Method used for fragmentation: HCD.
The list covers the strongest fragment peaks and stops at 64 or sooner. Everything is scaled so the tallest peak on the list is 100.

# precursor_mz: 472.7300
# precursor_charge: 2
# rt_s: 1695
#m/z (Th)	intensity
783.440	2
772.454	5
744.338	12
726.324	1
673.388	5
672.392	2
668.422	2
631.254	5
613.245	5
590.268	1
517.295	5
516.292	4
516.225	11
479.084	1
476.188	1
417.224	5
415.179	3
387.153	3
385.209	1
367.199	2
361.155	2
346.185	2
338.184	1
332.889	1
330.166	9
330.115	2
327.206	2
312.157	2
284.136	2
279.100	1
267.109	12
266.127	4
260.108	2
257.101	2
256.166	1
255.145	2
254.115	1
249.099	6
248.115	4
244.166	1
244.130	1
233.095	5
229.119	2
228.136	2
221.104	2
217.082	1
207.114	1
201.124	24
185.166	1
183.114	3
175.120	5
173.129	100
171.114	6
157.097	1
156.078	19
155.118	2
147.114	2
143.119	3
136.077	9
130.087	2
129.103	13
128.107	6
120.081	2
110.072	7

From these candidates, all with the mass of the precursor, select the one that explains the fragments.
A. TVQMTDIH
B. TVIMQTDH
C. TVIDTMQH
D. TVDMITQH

Candidate C, TVIDTMQH.

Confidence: secure, 99%
Explained peaks: 110.072 Imm-H | 156.078 y1 | 173.129 a2 | 183.114 b2-18 | 201.124 b2 | 217.082 internal DT | 229.119 internal ID | 233.095 internal TM | 260.108 internal MQ | 266.127 y2-18 | 267.109 y2-17 | 284.136 y2 | 312.157 internal IDT-18 | 330.166 internal IDT | 361.155 internal TMQ | 415.179 y3 | 516.225 y4 | 613.245 y5-18 | 631.254 y5 | 726.324 y6-18 | 744.338 y6